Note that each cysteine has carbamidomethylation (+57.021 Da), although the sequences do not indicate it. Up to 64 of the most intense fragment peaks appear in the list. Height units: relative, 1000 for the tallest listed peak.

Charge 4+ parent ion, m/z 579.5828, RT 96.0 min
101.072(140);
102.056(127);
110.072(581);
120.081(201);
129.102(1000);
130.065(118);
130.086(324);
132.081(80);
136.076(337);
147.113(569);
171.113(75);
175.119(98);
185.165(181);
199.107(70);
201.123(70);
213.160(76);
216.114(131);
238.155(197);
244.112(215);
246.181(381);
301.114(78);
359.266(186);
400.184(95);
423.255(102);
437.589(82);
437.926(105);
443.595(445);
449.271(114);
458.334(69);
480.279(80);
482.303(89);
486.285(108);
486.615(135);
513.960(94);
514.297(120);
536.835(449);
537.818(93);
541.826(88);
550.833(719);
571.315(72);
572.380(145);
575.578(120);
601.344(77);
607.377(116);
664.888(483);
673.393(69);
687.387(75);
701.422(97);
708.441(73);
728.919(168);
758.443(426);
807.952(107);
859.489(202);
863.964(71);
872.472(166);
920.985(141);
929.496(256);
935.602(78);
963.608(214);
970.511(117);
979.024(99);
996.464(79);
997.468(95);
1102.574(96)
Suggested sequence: [Formyl]-VKLERPVIHIDQTGENVIVK, probability 0.75 / VK[Formyl]LERPVIHIDQTGENVIVK, probability 0.10
Neutral mass: 2314.302 Da
Matched peaks for the first candidate:
101.072	imm(Q)
102.056	imm(E)
110.072	imm(H)
129.102	y1-H2O
130.086	y1-NH3
147.113	y1
185.165	internal-VI-CO
213.160	internal-VI
238.155	b2-H2O
246.181	y2
301.114	internal-GEN
359.266	y3
400.184	internal-GENV
443.595	b11^3+
458.334	y4
480.279	b4-H2O
482.303	b8^2+
486.285	b12^3+
486.615	b12^3+ M+1
541.826	b9-H2O^2+
550.833	b9^2+
572.380	y5
607.377	b10^2+
664.888	b11^2+
687.387	y18^3+
701.422	y6
728.919	b12^2+
758.443	y7
807.952	b14^2+
859.489	y8
863.964	b15-NH3^2+
872.472	b15^2+
920.985	b16-NH3^2+
929.496	b16^2+
935.602	a8
963.608	b8
979.024	b17^2+
1102.574	y10

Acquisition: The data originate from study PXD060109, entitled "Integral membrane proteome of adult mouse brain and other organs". Sample species: Mus musculus. The sample: genotype: wild type; material: heart; extract: integral membrane fraction (carbonate-extracted); time: adult. The peptides come from proteins digested with trypsin.